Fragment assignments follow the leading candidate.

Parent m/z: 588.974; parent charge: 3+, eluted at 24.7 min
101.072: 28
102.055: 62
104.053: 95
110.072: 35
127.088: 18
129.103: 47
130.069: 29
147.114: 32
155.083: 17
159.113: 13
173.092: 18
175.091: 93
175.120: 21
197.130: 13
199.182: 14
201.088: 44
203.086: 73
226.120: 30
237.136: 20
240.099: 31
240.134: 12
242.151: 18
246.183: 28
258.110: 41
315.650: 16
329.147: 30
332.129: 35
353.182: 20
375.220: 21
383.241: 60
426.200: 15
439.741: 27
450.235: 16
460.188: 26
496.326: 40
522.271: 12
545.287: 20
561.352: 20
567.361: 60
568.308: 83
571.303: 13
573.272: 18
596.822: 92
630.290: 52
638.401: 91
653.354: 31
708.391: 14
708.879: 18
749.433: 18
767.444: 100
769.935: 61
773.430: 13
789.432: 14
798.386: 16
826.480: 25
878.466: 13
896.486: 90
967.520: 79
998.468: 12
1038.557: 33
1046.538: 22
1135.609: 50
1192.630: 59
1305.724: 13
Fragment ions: y1 +K = 147.114, y2 +V = 246.183, y3 +H = 383.241, y4 +I = 496.326, y5 +A = 567.361, y6 +A = 638.401, y7 +E = 767.444, y8 +E = 896.486, y9 +A = 967.520, y10 +A = 1038.557, y11 +P = 1135.609, y11++ = 568.308, y12 +G = 1192.630, y12++ = 596.822, y13 +L = 1305.724, y13++ = 653.354, b2 +MA = 203.086, b3 +E = 332.129, b4 +Q = 460.188, b5 +L = 573.272, b6 +G = 630.290, b8 +PA = 798.386, b10 +AE = 998.468, y1-H2O = 129.103, y7-H2O = 749.433, y7-H2O++ = 375.220, y8-H2O = 878.466, y8-H2O++ = 439.741, y14-H2O++ = 708.391, y14-NH3++ = 708.879, a2 = 175.091, int(GP-CO) = 127.088, int(GP) = 155.083, int(AE-CO) = 173.092, int(AE) = 201.088, int(GPA) = 226.120, int(HV) = 237.136, int(EQ-H2O) = 240.099, int(PAA) = 240.134, int(QL) = 242.151, int(EQ) = 258.110, int(AEQ) = 329.147, immonium Q = 101.072, immonium E = 102.055, immonium M = 104.053, immonium H = 110.072
Possible sequences:
1. MAEQLGPAAEEAAIHVK - secure
Formula: C76H125N21O25S
Monoisotopic mass: 1763.8876 Da
Cleavages seen: 15 of 16
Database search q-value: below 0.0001
Protein match: Aldehyde:ferredoxin oxidoreductase (SAMN02745219_01404, A0A1M6F8R4)
Residues: 408-424
Measured neutral mass: 1763.900 Da
Order not shown by the fragments: M1-A2

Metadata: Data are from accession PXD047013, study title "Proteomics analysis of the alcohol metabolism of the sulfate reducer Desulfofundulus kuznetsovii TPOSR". Species of origin: Desulfofundulus sp. TPOSR. Recorded for this sample: strain: TPOSR (DSM 110707); genome: GCF_011393055.1; material: cells; treatment: lactate (20 mM) as electron donor; time: mid-exponential phase. Proteins were cut into peptides with trypsin. Instrument: Orbitrap Exploris 480 (fragmentation by HCD).